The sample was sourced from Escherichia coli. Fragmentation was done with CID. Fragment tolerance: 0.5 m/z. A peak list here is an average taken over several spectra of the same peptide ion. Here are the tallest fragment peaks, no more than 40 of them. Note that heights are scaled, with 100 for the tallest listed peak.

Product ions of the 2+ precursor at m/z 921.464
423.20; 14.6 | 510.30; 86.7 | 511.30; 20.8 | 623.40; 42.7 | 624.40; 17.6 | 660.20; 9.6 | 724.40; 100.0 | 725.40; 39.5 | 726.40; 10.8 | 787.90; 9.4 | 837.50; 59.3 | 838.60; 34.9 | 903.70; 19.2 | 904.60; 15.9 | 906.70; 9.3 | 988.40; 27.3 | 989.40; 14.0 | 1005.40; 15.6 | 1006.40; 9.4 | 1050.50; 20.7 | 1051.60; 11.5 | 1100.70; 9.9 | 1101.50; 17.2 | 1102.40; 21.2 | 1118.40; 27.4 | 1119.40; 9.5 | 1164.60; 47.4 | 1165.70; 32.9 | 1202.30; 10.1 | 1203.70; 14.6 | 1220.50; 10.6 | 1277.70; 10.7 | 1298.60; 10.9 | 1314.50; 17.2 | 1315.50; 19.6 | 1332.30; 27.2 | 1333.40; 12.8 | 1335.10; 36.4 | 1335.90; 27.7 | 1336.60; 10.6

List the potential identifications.
FCGAEGLNNVITLSTFR
Assignment confidence: 99%

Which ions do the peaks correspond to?
- 423.20: y3
- 510.30: y4
- 511.30: y4 iso1
- 623.40: y5
- 624.40: y5 iso1
- 660.20: b7-18
- 724.40: y6
- 725.40: y6 iso1
- 837.50: y7
- 838.60: y7 iso1
- 988.40: b10-17
- 989.40: b10-17 iso1
- 1005.40: b10
- 1006.40: b10 iso1
- 1050.50: y9
- 1051.60: y9 iso1
- 1101.50: b11-17
- 1118.40: b11
- 1119.40: b11 iso1
- 1164.60: y10
- 1165.70: y10 iso1
- 1277.70: y11
- 1314.50: b13-18
- 1315.50: b13-17
- 1335.10: y12
- 1335.90: y12 iso1